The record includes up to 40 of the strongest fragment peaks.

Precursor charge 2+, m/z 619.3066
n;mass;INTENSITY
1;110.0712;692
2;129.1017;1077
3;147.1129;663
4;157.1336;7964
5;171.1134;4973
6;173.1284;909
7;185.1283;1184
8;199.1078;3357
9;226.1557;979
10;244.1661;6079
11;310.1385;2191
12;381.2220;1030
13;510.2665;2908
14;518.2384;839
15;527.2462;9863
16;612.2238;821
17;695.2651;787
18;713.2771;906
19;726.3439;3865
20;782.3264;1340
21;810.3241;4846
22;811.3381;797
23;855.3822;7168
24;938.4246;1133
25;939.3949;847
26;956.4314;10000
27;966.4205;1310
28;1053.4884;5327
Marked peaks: 147.11 y1 +K, 244.17 y2 +P, 381.22 y3 +H, 510.27 y4 +E, 726.34 y6 +TD, 855.38 y7 +E, 956.43 y8 +T, 1053.49 y9 +P, 527.25 y9++, 185.13 b2 +AL, 129.10 y1-H2O, 226.16 y2-H2O, 938.42 y8-H2O, 939.39 y8-NH3, 518.24 y9-H2O++, 157.13 a2, 171.11 internal PT-CO, 199.11 internal PT, 110.07 imm. H
Matches:
1) ALPTETDEHPK (prob. 99%)
Chemical formula: C53H84N14O20
Mass error: +0.0 ppm
Backbone bonds with an ion: 8 of 10
Residues the ladder does not order: A1-L2, T6-D7

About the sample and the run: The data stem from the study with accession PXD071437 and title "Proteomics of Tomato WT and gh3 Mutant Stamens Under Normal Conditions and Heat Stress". organism=Solanum lycopersicum. Recorded for this sample: strain: Micro-Tom; material: stamens from 10 mm floral buds. The digestion used trypsin. These spectra were measured on Q Exactive.